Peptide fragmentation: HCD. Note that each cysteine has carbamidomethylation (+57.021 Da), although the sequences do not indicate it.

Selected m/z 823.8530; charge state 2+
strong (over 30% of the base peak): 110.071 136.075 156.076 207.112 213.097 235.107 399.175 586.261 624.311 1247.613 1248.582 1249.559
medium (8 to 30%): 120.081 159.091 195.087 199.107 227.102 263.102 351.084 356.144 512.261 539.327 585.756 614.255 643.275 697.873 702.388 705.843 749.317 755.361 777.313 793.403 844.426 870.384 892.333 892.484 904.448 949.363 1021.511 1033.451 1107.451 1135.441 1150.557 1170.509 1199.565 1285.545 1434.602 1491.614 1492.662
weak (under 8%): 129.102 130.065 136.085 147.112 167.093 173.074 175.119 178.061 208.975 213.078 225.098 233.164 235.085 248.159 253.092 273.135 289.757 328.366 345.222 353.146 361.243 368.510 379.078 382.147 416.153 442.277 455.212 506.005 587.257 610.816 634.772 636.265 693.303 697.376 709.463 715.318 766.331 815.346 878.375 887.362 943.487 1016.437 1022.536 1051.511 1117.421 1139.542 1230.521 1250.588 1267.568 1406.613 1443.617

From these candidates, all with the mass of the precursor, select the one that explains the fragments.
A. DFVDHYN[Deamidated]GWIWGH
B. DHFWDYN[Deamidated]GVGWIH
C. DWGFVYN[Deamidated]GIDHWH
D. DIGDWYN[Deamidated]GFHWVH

DFVDHYN[Deamidated]GWIWGH, labeled A.

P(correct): 99%
Peak labels:
ion	m/z
imm H	110.071
imm F	120.081
imm Y	136.075
y1	156.076
imm W	159.091
y2-H2O	195.087
y2	213.097
internal DH-CO	225.098
a2	235.107
internal DH	253.092
b2	263.102
y3	399.175
internal DHY	416.153
y4	512.261
y9²⁺	585.756
a5	586.261
b5	614.255
y10²⁺	643.275
a6	749.317
y6	755.361
y12²⁺	766.331
b6	777.313
precursor-NH3²⁺	815.346
y7	870.384
b7	892.333
b8	949.363
y8	1033.451
a9	1107.451
b9-H2O	1117.421
b9	1135.441
y9	1170.509
b10-H2O	1230.521
y10	1285.545
a11	1406.613
b11	1434.602
b12	1491.614